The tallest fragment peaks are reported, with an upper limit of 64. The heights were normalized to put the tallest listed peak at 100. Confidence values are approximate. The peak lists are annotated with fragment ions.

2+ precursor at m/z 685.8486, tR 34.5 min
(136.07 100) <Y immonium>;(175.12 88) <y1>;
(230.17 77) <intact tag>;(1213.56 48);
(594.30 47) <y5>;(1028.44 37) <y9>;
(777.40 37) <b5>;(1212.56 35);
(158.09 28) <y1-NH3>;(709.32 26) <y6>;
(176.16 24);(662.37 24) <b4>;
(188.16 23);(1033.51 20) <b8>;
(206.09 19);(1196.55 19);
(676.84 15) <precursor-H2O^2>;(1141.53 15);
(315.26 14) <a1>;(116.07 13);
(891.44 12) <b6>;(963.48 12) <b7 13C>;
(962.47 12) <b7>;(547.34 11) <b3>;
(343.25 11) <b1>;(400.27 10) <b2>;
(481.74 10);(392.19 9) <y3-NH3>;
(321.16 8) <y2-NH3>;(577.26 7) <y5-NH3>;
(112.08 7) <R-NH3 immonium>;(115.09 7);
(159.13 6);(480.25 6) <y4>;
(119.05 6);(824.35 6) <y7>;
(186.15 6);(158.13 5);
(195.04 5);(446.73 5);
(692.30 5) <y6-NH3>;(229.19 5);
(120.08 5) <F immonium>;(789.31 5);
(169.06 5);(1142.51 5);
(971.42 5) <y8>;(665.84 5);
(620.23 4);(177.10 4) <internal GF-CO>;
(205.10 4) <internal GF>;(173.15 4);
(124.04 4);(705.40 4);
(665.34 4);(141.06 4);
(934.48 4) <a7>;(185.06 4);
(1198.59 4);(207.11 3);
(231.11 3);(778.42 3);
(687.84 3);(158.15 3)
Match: [TMT6plex]-LGFDDNAAYR, high, 99%
Modifications: a TMT 6/10/11-plex tag on the N-terminus
Calculated mass: 1369.6829 Da
Explained intensity: 67%
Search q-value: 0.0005
From protein: Succinate--CoA ligase [ADP-forming] subunit beta, mitochondrial (HaLaN_30125, A0A6A0AFS9)
Location: 247-256

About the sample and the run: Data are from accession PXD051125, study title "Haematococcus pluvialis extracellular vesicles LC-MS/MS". Recorded for this sample: organism: Haematococcus pluvialis; material: extracellular vesicles from culture medium; treatment: high light (350 µmol/m2/s) and sodium acetate (45 mM) stress; extract: exosome protein extraction kit, tryptic peptides; method: TMT labelling, HPLC fractionation, LC-MS/MS. Digestion protease: trypsin.